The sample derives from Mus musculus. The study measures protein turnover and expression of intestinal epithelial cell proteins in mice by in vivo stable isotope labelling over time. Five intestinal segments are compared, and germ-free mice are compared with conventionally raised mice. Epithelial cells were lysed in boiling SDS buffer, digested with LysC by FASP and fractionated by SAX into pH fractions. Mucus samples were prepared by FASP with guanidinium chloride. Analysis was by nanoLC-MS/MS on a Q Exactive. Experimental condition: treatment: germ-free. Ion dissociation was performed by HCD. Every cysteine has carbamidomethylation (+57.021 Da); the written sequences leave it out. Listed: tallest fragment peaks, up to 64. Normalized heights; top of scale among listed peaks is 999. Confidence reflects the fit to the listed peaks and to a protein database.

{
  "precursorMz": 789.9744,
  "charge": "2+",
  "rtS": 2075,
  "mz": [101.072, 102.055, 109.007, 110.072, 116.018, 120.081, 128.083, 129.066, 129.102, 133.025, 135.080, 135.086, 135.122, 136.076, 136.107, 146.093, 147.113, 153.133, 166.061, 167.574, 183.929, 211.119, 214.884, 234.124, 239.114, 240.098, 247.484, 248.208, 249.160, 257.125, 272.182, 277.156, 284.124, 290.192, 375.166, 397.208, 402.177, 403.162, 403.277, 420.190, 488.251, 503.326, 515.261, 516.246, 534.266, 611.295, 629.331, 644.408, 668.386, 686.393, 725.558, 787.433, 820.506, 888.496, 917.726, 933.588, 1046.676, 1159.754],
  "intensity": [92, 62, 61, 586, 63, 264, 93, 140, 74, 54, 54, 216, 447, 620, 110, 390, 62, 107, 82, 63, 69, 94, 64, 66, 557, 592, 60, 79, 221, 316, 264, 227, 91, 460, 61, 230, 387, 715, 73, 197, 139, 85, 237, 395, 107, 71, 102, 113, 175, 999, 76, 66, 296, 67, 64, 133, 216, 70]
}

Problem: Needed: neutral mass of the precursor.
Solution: 1577.934 Da, where the mass equals 2 times (m/z − 1.00728).

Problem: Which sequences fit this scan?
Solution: QQYIILK(+6)PGEIHK(+6)
Reliability: 99%
Lower-ranked matches: none

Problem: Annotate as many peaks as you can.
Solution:
ion	m/z
a1	101.072
Imm-E	102.055
Imm-H	110.072
y1-H2O	135.122
Imm-Y	136.076
y1-NH3	136.107
y1	153.133
b2-H2O	239.114
b2-NH3	240.098
int LK(+6)	248.208
int YI-CO	249.160
b2	257.125
y2-H2O	272.182
int YI	277.156
int PGE	284.124
y2	290.192
int PGEI	397.208
b3-H2O	402.177
b3-NH3	403.162
y3	403.277
b3	420.190
int YIIL	503.326
b4-H2O	515.261
b4-NH3	516.246
int PGEIH	534.266
b5-NH3	629.331
y6-H2O	668.386
y6	686.393
y7	820.506
y8	933.588
y9	1046.676
y10	1159.754